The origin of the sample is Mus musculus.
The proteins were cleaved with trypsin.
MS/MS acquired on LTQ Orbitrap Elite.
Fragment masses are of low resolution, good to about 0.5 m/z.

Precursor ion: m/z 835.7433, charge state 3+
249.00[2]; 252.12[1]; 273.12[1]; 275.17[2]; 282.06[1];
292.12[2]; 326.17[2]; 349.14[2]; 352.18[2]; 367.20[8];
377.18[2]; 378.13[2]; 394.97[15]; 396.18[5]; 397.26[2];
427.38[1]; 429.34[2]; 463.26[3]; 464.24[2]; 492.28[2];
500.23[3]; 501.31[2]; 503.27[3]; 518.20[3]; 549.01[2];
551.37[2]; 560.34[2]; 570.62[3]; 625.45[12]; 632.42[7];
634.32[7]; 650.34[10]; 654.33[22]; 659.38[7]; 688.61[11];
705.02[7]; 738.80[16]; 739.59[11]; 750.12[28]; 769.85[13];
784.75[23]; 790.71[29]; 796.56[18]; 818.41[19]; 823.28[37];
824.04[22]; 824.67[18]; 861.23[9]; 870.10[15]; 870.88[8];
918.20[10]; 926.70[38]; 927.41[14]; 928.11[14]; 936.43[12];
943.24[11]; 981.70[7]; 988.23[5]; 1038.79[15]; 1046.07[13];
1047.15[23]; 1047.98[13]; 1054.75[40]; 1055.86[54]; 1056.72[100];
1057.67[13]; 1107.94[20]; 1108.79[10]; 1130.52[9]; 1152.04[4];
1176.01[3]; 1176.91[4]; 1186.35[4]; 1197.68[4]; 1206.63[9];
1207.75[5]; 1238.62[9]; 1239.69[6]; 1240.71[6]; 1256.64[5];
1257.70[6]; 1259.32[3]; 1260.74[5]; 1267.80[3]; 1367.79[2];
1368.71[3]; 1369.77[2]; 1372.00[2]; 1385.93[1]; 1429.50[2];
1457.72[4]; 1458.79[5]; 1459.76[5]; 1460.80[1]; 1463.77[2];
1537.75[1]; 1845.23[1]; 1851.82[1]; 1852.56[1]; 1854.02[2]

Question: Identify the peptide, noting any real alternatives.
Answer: LSGHPEFEAGNVHTDFIPQHHK[Label:13C(6)15N(2)]
Reliability: 0.99
Lower-ranked matches: -

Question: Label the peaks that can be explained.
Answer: y2-NH3 (275.17); y2 (292.12); a4 (367.20); b4-H2O (377.18); b4 (394.97); b5 (492.28); y10 2+ (634.32); b18 3+ (650.34); y5 (654.33); b13 2+ (688.61); b14 2+ or b20 3+ (738.80); y13 2+ (769.85); b21 3+ (784.75); b15 2+ (796.56); b16 2+ (870.10); b17 2+ (926.70); y16 2+ (943.24); b19 2+ (1038.79); y18-H2O 2+ (1047.15); y18 2+ (1055.86); b20 2+ (1107.94); y9 (1130.52); b21 2+ (1176.01); b12 (1238.62); b12 iso1 (1239.69); y10 (1267.80); b14-H2O (1458.79); b14-H2O iso1 (1459.76); y13 (1537.75); b17 (1851.82)

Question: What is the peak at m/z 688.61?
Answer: The signal at m/z 688.61 corresponds to b13 2+, namely the first 13 residues (LSGHPEFEAGNVH), charge 2+.